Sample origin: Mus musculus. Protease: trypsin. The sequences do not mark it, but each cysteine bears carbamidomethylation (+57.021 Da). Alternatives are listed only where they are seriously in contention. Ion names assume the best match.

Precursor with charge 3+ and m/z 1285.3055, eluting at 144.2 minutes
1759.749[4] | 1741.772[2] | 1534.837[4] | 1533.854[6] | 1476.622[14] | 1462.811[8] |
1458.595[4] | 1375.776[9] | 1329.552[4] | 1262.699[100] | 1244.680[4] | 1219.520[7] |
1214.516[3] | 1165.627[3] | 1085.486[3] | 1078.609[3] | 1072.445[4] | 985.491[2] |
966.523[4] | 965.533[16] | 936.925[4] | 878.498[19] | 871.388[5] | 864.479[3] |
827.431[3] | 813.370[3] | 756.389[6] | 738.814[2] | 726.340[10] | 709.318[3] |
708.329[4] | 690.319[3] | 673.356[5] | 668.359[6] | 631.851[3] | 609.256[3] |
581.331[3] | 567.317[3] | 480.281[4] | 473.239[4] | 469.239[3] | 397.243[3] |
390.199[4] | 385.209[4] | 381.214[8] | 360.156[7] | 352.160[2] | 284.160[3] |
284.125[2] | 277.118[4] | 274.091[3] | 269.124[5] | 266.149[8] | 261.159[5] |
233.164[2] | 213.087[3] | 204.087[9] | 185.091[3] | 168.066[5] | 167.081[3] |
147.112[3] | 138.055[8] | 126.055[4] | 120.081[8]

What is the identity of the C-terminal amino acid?
K = lysine.

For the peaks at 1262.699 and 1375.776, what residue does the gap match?
The match is leucine or isoleucine (L/I): gap 113.077, residue mass 113.084.

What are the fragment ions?
1262.699: y12, 878.498: y8, 965.533: y9, 1476.622: b14, 726.340: b7, 1375.776: y13, 120.081: imm F, 266.149: int(PSV-H2O), 1462.811: y14, 381.214: y3, 360.156: int(DFP), 668.359: y6, 1533.854: y15, 673.356: int(PSVLFE), 261.159: int(LF), 269.124: int(PGN), 1329.552: b13, 277.118: int(FE), 1759.749: b17, 1244.680: y12-H2O, 708.329: b7-H2O, 480.281: y4, 390.199: int(LFE), 385.209: int(SLPS), 1458.595: b14-H2O, 631.851: y12++, 813.370: b8, 397.243: int(PSVL), 284.160: int(PSV), 167.081: int(PS-H2O), 581.331: y5, 1085.486: b11, 469.239: int(PGNTV), 1214.516: b12, 709.318: b7-NH3, 185.091: int(PS), 609.256: b6-H2O, 1078.609: y10, 147.112: y1, 1165.627: y11, 1741.772: b17-H2O, 233.164: int(LF-CO)

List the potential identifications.
#1 EQPGNTVSSGQEDFPSVLFETAASLPSLSPLSTVSFK (confidence 0.99)

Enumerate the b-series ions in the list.
b7, b8, b11, b12, b13, b14 and b17.

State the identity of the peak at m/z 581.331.
The ion y5 accounts for m/z 581.331: the last 5 residues (TVSFK), charge 1+.